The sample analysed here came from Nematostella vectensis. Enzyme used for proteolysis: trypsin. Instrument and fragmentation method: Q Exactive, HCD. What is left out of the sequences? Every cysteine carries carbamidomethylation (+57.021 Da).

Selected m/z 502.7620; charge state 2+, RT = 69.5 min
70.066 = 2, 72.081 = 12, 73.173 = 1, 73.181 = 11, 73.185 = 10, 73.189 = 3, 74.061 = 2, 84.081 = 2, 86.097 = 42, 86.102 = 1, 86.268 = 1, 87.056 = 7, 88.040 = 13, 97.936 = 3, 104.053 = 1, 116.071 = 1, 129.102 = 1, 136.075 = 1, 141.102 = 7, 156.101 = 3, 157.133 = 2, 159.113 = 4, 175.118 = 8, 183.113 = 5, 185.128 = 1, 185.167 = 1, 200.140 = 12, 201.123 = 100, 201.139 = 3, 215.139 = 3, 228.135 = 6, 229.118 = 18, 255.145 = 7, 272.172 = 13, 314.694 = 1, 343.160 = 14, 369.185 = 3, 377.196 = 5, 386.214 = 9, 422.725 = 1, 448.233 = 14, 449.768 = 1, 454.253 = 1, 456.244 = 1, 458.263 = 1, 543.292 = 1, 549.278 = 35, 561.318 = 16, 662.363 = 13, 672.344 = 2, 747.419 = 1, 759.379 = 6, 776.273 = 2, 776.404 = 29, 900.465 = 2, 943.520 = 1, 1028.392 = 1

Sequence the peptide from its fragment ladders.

Neutral mass 1003.509 Da (precursor m/z 502.7620, 2+).

y series from the C-terminal end, starting value H2O + H+ (19.018):
y1 175.118: +156.100 = R
y2 272.172: +97.054 = P
y3 386.214: +114.042 = N
y4 549.278: +163.064 = Y
y5 662.363: +113.085 = L/I
y6 776.404: +114.041 = N
From the last y ion up to MH+: 228.11 = maybe D + L/I, or E + V, or M + P; order not shown

In the b series, reading runs from the N-terminus and begins at a proton (1.007):
b2 229.118: +228.111 = maybe D + L/I, or E + V, or M + P; order not shown
b3 343.160: +114.042 = N
b4 456.244: +113.084 = L/I

Partial sequence: {228.111}NLYNPR. Leu and Ile weigh the same, so both are written L.

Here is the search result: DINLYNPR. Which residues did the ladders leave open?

DI accounts for the 228.111 gap (calc. 228.111).
Whole peptide: calculated 1003.509 Da, measured 1003.509.

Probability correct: 0.99
What each peak is: P immonium 70.066, L/I immonium 86.097, N immonium 87.056, a1 88.040, Y immonium 136.075, y1 175.118, internal IN-28 200.140, a2 201.123, internal IN 228.135, b2 229.118, y2-17 255.145, y2 272.172, b3 343.160, y3-17 369.185, y3 386.214, b4 456.244, y4 549.278, y5 662.363, y6-17 759.379, y6 776.404